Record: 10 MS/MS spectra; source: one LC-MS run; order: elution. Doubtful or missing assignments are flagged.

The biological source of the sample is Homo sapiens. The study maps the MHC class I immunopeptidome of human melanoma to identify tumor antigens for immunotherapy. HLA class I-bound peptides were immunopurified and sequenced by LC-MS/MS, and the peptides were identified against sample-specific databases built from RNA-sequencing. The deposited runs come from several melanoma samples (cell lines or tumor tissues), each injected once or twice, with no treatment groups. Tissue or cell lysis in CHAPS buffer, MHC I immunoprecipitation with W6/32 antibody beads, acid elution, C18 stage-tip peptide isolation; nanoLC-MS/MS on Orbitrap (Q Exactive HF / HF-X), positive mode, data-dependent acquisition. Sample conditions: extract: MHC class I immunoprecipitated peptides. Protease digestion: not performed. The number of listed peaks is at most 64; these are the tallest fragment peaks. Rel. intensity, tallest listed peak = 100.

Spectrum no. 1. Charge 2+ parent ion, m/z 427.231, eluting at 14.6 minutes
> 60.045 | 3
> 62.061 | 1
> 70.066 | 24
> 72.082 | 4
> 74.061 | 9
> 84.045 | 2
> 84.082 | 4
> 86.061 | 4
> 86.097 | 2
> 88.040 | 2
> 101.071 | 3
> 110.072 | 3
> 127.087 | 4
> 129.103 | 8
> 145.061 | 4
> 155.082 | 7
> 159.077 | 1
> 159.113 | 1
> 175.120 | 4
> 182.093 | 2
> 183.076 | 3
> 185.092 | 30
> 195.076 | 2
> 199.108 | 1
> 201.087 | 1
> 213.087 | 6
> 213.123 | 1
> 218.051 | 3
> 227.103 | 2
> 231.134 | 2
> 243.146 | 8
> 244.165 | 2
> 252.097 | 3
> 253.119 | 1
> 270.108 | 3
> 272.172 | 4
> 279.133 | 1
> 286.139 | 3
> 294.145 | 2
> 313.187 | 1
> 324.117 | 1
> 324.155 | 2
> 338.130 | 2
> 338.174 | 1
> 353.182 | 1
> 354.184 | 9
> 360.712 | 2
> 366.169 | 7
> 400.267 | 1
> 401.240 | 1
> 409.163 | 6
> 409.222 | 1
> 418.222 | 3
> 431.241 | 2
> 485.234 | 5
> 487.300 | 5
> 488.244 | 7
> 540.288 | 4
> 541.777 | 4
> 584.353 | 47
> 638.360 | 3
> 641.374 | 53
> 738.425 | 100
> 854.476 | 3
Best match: DPGPSKPR
ID confidence: 95%
Peaks accounted for: y7 (738.425), y6 (641.374), y5 (584.353), a2 (185.092), imm. P (70.066), int PG (155.082), b2 (213.087), y4 (487.300), y2 (272.172), int PG-CO (127.087), imm. K-NH3 (84.082), y1 (175.120), b3 (270.108), p-H2O++ (418.222), b3-H2O (252.097), imm. S (60.045), a1 (88.040), y7-H2O++ (360.712), b2-H2O (195.076), int PSK (313.187), y3 (400.267)

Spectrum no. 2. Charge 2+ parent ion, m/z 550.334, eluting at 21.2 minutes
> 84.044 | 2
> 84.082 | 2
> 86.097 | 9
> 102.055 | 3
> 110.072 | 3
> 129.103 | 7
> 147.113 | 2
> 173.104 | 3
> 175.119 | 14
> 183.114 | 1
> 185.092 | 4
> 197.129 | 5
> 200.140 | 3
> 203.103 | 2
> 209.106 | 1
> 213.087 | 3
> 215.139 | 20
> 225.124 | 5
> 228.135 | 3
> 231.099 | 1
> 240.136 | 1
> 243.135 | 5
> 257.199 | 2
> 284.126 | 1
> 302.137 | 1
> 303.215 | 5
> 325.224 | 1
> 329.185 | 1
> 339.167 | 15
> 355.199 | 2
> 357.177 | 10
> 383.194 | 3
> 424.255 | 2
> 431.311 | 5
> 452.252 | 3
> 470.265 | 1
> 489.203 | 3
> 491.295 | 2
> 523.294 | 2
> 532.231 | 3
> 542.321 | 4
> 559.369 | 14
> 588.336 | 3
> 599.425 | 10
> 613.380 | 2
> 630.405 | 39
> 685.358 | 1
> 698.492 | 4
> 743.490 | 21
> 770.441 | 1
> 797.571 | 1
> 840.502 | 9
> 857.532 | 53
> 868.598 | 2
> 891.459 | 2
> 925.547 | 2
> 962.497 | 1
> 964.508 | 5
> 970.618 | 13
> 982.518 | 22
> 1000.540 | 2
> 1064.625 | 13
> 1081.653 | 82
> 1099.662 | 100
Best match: ELNLAQKKR
ID confidence: 99%
Peaks accounted for: p (1099.662), y7 (857.532), y5 (630.405), y6 (743.490), a2 (215.139), b3-H2O (339.167), y4 (559.369), y1 (175.119), y8 (970.618), b3 (357.177), y7-NH3 (840.502), imm. L/I (86.097), b2-H2O (225.124), b2 (243.135), y3 (431.311), y2 (303.215), a1 (102.055), int LN (228.135), int LN-CO (200.140), b4-H2O (452.252), imm. K-NH3 (84.082), b8 (925.547), imm. E-H2O (84.044), b5-H2O (523.294), y5-NH3 (613.380), int KK (257.199), b4 (470.265), a3 (329.185)

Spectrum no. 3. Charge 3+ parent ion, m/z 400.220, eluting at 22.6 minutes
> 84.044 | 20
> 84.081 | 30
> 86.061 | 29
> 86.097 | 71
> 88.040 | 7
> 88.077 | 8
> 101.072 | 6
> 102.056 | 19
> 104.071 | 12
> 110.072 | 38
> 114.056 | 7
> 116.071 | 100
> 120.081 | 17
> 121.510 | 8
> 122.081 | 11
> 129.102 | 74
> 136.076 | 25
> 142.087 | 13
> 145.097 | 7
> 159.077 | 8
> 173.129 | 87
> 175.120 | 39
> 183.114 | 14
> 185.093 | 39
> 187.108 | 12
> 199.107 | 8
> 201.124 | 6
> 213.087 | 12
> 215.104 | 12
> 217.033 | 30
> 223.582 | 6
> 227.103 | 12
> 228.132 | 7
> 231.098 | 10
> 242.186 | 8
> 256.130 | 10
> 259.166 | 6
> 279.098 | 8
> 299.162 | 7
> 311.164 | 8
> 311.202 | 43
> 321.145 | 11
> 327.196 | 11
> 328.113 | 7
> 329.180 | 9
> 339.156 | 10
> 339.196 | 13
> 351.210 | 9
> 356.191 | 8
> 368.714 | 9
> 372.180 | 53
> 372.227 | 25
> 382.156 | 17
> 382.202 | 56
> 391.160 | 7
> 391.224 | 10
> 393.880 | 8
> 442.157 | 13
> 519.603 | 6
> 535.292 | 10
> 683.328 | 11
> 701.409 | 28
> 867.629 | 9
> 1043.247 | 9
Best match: no confident match

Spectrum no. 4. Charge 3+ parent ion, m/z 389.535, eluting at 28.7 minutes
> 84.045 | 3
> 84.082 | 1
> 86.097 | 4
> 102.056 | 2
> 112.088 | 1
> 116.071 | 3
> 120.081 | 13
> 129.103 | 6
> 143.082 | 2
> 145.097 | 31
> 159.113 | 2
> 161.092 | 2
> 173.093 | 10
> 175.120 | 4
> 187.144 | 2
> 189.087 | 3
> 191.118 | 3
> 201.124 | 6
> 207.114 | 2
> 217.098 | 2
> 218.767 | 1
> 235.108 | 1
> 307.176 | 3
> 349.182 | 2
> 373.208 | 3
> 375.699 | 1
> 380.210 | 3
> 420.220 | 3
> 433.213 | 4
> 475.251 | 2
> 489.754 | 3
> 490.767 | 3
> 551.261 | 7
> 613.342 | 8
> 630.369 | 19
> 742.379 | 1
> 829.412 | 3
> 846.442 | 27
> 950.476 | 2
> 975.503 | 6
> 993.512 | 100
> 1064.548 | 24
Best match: STIDAKMASSR
ID confidence: 90%
Peaks accounted for: y5 (551.261), imm. L/I (86.097), y8++ (433.213), y1 (175.120), y4 (420.220), b2 (189.087), y9++ (489.754), y3 (349.182), a2 (161.092), imm. R-NH3 (112.088), imm. K-NH3 (84.082), y7++ (375.699)

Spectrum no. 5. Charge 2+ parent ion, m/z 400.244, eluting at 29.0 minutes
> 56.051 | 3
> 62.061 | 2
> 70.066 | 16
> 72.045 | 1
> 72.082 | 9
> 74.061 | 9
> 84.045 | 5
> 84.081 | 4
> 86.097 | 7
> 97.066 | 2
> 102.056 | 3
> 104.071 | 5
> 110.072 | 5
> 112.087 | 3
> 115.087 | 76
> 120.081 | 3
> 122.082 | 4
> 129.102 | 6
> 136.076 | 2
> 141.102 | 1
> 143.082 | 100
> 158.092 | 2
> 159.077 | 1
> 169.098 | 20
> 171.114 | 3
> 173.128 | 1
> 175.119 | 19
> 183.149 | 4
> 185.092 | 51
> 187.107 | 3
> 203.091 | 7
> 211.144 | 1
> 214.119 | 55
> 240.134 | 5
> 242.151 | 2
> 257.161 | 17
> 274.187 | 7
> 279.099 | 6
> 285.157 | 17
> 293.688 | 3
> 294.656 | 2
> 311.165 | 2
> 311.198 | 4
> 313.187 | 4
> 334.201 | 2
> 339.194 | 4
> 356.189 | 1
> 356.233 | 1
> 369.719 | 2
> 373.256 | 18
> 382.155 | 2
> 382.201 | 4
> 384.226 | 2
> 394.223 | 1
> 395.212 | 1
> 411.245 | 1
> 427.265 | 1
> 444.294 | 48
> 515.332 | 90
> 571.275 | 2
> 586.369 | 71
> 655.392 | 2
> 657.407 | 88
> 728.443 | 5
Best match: AAAAAAVVR
ID confidence: 99%
Peaks accounted for: b2 (143.082), y5 (515.332), y7 (657.407), a2 (115.087), y6 (586.369), b3 (214.119), y4 (444.294), y1 (175.119), y3 (373.256), b4 (285.157), y2-NH3 (257.161), imm. V (72.082), y2 (274.187), y8 (728.443), int AAAV (313.187), y6++ (293.688), int AV (171.114), imm. R-NH3 (112.087), int AAV (242.151), y1-NH3 (158.092), y4-NH3 (427.265), y3-NH3 (356.233), b5 (356.189)

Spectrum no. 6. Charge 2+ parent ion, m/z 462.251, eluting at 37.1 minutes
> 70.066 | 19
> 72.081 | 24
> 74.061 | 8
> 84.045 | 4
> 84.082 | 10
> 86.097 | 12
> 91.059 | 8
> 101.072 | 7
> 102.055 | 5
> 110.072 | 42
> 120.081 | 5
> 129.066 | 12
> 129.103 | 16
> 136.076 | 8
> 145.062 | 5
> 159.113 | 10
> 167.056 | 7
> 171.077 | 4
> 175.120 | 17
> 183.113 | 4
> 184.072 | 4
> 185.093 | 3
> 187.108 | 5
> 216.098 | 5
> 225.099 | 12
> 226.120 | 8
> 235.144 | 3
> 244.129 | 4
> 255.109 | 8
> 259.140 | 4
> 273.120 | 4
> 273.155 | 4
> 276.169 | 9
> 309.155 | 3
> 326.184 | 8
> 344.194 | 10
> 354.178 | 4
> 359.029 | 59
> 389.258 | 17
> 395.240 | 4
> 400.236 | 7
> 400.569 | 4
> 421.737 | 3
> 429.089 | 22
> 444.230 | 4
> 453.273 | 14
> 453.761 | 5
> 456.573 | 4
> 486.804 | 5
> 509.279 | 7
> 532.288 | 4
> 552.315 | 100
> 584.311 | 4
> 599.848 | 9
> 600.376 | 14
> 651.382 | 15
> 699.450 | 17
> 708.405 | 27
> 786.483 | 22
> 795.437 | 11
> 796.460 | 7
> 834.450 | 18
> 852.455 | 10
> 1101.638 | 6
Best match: AGSGVYITR
ID confidence: 99%
Peaks accounted for: y4 (552.315), y6 (708.405), imm. V (72.081), y8-H2O (834.450), y1 (175.120), y5 (651.382), b2 (129.066), imm. L/I (86.097), y7 (795.437), y8 (852.455), y2 (276.169), int SGV-H2O (226.120), imm. T (74.061), imm. Y (136.076), b4-H2O (255.109), a2 (101.072), int GS (145.062), b3 (216.098), b4 (273.120), int SGV (244.129), y2-NH3 (259.140), b5-H2O (354.178)

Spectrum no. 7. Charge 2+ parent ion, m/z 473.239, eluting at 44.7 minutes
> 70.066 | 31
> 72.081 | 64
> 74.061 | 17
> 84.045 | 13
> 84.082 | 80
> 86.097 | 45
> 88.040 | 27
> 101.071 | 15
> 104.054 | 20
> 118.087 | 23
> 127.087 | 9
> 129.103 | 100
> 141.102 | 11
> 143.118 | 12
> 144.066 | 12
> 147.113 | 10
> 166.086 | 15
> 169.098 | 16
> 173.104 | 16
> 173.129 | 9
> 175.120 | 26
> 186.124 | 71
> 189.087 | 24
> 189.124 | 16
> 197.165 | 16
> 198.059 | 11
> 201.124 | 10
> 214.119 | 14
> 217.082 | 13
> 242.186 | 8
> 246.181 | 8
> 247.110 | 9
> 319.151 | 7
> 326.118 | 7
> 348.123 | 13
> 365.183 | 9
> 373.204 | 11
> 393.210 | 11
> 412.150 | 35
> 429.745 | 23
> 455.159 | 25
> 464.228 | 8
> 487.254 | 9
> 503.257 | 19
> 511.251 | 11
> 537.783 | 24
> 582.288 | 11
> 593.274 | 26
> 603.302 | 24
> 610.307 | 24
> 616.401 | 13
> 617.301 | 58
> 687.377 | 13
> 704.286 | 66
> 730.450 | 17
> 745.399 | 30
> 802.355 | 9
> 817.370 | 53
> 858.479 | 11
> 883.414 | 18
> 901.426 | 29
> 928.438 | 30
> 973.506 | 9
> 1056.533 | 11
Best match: none found
Several fragments fit a peptide of similar m/z: NVMTDLKNAQER [z=3] - y1 (175.120), b2 (214.119), y4 (503.257), y5 (617.301), y6 (745.399), y7 (858.479), y8 (973.506)

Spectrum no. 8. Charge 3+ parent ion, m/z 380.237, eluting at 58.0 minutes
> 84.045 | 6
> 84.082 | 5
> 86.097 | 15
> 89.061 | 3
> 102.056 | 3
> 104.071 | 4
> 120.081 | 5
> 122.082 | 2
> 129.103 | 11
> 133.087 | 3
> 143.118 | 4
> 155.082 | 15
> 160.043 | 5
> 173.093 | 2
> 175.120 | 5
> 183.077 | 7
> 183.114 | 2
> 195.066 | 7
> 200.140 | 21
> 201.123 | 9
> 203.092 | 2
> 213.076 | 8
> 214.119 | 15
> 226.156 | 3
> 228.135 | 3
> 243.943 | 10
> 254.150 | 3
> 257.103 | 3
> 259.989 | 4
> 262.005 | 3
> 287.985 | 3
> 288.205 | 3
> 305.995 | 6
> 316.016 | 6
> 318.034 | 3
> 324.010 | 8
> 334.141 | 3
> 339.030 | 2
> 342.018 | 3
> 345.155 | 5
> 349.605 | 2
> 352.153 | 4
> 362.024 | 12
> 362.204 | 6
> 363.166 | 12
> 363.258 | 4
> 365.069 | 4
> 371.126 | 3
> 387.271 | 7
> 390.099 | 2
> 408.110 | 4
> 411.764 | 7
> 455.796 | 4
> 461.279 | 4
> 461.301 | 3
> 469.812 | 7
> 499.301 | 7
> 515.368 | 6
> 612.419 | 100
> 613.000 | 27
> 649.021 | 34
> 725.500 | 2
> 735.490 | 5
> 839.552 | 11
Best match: no confident match

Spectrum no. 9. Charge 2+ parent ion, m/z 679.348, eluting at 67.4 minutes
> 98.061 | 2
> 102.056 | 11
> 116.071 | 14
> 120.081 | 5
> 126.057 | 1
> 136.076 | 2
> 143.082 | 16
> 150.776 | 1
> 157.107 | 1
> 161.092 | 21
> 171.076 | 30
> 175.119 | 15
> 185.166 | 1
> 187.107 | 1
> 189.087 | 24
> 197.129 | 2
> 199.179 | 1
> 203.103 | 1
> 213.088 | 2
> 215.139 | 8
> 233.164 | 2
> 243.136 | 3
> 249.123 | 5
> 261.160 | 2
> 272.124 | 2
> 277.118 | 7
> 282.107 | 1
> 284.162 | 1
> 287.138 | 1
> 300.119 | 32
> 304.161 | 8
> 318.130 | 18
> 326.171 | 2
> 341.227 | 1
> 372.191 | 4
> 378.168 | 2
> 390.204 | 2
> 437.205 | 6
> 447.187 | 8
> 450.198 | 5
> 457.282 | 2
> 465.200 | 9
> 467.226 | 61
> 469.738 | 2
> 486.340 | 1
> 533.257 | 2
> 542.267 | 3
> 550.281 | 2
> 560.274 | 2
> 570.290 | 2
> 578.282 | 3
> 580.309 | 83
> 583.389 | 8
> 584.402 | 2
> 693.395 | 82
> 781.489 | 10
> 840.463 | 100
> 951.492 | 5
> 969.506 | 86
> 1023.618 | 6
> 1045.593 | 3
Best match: unidentified

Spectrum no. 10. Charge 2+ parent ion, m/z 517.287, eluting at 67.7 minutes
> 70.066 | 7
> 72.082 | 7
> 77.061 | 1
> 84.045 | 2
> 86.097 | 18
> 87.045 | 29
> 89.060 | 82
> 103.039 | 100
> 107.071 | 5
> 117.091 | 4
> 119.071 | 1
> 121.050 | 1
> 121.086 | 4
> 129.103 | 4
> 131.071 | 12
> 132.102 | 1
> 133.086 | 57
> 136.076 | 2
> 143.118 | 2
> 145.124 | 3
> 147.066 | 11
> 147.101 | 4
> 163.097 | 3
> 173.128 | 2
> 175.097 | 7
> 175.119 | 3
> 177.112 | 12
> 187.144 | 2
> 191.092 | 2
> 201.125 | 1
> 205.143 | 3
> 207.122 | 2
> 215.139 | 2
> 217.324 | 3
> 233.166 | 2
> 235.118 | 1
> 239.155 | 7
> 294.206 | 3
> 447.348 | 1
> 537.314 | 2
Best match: no reliable match